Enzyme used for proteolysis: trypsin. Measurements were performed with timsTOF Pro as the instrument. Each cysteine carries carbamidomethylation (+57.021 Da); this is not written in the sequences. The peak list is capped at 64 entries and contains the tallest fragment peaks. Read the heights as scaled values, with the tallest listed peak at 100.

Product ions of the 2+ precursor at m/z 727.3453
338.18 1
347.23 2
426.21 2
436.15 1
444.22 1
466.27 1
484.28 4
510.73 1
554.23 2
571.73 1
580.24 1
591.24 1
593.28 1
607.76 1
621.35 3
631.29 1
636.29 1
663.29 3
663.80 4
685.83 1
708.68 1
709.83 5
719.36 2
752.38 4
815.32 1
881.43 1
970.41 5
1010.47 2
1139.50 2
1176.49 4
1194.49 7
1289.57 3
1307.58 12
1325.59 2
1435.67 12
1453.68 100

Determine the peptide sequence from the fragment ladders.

Since the precursor at m/z 727.3453 has charge 2+, its neutral mass is 1452.676 Da.

y series, read from the C-terminus, starting from water plus a proton (19.018):
y? 347.23: +328.21 = a stretch of undetermined residues
y? 484.28: +137.05 = H
y? 621.35: +137.07 = H
y? 752.38: +131.03 = M
y? 881.43: +129.05 = E
y? 1010.47: +129.04 = E
y? 1139.50: +129.03 = E
y? 1325.59: +186.09 = W
From the final y ion to the full peptide (MH+): 128.09 = K

b ions in order from the N-terminus, measured from a proton (1.007):
b? 444.22: +443.21 = a stretch of undetermined residues
b? 970.41: +526.19 = a stretch of undetermined residues
b? 1194.49: +224.08 = a gap that may be H + S (this step gives no order)
b? 1307.58: +113.09 = L/I
The last b ion falls 128.09 short of MH+ minus water, which corresponds to K

Joining the ladders at b 1194.49 and y 347.23: 87.03 = S

Match = KWEEEMHHSLK, mass (calc.) = 1452.682 Da. The mass differences alone cannot distinguish L from I.

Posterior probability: 0.99
Fragment ions: 347.23 (y3 +SLK); 484.28 (y4 +H); 621.35 (y5 +H); 752.38 (y6 +M); 881.43 (y7 +E); 1010.47 (y8 +E); 1139.50 (y9 +E); 1325.59 (y10 +W); 663.29 (y10^2+); 444.22 (b3 +KWE); 970.41 (b7); 554.23 (b8^2+ +H); 1194.49 (b9 +S); 1307.58 (b10 +L); 466.27 (y4-18); 426.21 (b3-18); 1176.49 (b9-18); 1289.57 (b10-18); 1453.68 (p); 338.18 (HSL internal)